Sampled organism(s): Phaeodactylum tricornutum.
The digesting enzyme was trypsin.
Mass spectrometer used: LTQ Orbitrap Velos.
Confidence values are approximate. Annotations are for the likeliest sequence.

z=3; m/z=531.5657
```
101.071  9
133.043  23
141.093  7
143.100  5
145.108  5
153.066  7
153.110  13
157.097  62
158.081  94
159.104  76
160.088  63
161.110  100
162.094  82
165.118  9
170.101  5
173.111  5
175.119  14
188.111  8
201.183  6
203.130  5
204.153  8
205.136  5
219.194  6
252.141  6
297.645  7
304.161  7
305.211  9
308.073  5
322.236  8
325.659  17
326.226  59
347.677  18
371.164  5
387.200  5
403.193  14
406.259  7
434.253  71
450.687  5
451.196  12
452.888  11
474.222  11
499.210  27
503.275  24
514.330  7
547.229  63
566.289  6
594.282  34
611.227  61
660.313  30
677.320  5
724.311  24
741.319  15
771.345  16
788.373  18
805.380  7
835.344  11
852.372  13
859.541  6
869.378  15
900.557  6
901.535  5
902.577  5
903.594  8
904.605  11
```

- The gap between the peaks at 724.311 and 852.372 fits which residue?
  The match is glutamine (Q): gap 128.061, residue mass 128.059.

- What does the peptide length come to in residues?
  Residue count: 9.

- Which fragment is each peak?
  101.071 Q immonium, 133.043 C(cam) immonium, 175.119 y1, 304.161 y2, 305.211 cleaved tag, 387.200 y3-CH4SO, 406.259 a1, 434.253 b1, 451.196 y3, 547.229 y4-CH4SO, 566.289 a2, 594.282 b2, 611.227 y4, 660.313 y5-CH4SO, 677.320 b3-CH4SO, 724.311 y5, 741.319 b3, 788.373 y6-CH4SO, 805.380 b4-CH4SO, 835.344 y6-NH3, 852.372 y6, 869.378 b4

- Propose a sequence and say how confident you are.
  [iTRAQ8plex]-EC[Carbamidomethyl]M[Oxidation]QIC[Carbamidomethyl]M[Oxidation]ER [very strong]

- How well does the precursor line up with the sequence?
  The error is -1.1 ppm, given a calculated m/z of 531.5663.

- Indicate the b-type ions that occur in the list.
  b1, b2, b3 and b4.

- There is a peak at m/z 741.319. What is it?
  At m/z 741.319 the ion is b3, which denotes the first 3 residues (ECM), charge 1+.

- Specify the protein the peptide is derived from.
  40S ribosomal protein S4 (PHATRDRAFT_17324, B7FNY3), residues 60 to 68.